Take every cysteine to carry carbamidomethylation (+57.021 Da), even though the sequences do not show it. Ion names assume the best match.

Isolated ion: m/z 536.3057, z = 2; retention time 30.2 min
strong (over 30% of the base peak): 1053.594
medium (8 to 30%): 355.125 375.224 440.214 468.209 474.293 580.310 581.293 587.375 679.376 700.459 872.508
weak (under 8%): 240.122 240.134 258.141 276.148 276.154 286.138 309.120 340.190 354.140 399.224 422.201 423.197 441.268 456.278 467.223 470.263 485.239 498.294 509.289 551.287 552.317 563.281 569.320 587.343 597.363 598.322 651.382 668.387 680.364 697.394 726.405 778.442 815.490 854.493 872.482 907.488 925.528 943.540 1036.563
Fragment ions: y(2) at 276.154, y(3) at 375.224, y(4) at 474.293, y(5) at 587.375, y(6) at 700.459, y(7) at 815.490, y(8) at 872.508, y(9) at 943.540, b(5) at 485.239, b(6) at 598.322, b(7) at 697.394, y(2)-H2O at 258.141, y(4)-H2O at 456.278, y(8)-H2O at 854.493, y(9)-H2O at 925.528, b(4)-H2O at 354.140, b(4)-NH3 at 355.125, b(5)-H2O at 467.223, b(5)-NH3 at 468.209, b(6)-H2O at 580.310, b(6)-NH3 at 581.293, b(7)-H2O at 679.376, b(7)-NH3 at 680.364, b(8)-H2O at 778.442, b(9)-H2O at 907.488, int. GDL at 286.138, int. GDLL at 399.224, int. DLLV at 441.268
Interpretation: QAGDLLVVEK (confident, 99%)
Molecular formula: C47H82N12O16; Monoisotopic mass: 1070.5972 Da; Explained intensity: 60%; Backbone bonds with an ion: 8 of 9; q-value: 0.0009; Order not fixed by the main ion series: E9-K10

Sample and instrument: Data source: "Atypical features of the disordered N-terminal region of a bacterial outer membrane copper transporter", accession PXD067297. Species sampled: Caulobacter vibrioides NA1000. The enzyme used for digestion was trypsin. Acquisition instrument: timsTOF Pro.